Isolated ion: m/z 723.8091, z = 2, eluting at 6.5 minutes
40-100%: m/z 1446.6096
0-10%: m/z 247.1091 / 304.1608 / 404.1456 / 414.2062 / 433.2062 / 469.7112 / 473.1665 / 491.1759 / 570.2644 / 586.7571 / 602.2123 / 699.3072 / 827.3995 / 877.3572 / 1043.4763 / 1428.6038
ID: [Gln->pyro-Glu]-QYESEKEHEER
Probability correct: 0.99
Mods: cyclisation to pyroglutamate on the N-terminus
Mass error: -1.6 ppm
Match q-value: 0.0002
Identified fragments:
| m/z | ion |
|---|---|
| 1446.61 | p |
| 1043.48 | y8 |
| 699.31 | y5 |
| 570.26 | y4 |
| 827.40 | y6 |
| 473.17 | b4-H2O |
| 304.16 | y2 |
| 414.21 | y6^2 |
| 602.21 | b5-H2O |
| 433.21 | y3 |
| 404.15 | b3 |
| 247.11 | a2 |
| 877.36 | b7 |
| 491.18 | b4 |
| 586.76 | y9^2 |

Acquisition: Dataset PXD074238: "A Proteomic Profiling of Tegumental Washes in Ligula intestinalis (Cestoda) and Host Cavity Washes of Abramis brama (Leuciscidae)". Sample conditions: extract: PBS wash with protease inhibitors. Digestion of the proteins employed trypsin. The instrument used was timsTOF Pro.